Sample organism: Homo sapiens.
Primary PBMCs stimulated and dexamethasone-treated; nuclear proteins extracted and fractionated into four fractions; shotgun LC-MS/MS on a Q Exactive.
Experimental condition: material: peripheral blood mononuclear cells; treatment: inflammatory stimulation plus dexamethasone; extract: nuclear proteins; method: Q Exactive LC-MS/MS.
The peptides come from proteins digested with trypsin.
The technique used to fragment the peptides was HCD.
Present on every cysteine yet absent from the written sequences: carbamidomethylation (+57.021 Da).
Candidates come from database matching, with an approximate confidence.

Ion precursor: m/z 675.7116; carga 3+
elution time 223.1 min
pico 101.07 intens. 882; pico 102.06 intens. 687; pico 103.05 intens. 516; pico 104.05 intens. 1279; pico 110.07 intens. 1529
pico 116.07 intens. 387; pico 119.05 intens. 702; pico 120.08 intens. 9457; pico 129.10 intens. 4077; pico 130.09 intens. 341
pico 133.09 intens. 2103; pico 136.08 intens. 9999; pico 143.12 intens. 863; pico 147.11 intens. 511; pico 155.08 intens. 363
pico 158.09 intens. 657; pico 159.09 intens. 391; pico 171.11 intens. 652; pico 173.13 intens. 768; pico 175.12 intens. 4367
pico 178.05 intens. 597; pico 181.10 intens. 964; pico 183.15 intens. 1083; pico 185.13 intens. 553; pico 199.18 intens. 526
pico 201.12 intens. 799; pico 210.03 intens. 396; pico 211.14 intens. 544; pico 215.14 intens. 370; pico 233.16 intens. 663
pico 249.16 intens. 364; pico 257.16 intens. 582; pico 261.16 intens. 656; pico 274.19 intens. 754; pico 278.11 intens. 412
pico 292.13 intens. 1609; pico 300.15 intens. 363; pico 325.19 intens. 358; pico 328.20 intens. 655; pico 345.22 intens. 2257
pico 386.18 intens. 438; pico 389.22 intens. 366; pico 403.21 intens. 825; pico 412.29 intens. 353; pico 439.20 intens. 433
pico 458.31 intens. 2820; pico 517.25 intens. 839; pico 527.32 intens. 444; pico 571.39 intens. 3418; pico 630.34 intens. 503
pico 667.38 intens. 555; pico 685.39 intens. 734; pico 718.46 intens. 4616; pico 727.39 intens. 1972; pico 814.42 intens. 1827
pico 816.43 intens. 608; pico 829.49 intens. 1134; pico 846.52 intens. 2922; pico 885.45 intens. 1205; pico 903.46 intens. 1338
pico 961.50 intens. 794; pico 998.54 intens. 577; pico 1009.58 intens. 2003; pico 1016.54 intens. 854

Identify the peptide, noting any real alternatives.
KVAIDASMSIYQFLIAVR
How sure: near certain, 99%

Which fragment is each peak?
{"101.07": "imm(Q)", "104.05": "imm(M)", "120.08": "imm(F)", "136.08": "imm(Y)", "143.12": "int VA-CO", "158.09": "y(1)-NH3", "171.11": "int VA", "173.13": "int SI-CO", "175.12": "y(1)", "185.13": "int AI", "201.12": "int SI", "211.14": "b(2)-NH3", "233.16": "int FL-CO", "257.16": "y(2)-NH3", "261.16": "int FL", "274.19": "y(2)", "292.13": "int YQ", "300.15": "int AID", "328.20": "y(3)-NH3", "345.22": "y(3)", "389.22": "int QFL", "412.29": "b(4)", "439.20": "int YQF", "458.31": "y(4)", "527.32": "b(5)", "571.39": "y(5)", "667.38": "b(7)-H2O", "685.39": "b(7)", "718.46": "y(6)", "816.43": "b(8)", "829.49": "y(7)-NH3", "846.52": "y(7)", "885.45": "b(9)-H2O", "903.46": "b(9)", "998.54": "b(10)-H2O", "1009.58": "y(8)", "1016.54": "b(10)"}

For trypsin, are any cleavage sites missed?
missed=1; after K1.

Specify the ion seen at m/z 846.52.
The peak at m/z 846.52 belongs to y(7), i.e. the last 7 residues (QFLIAVR), charge 1+.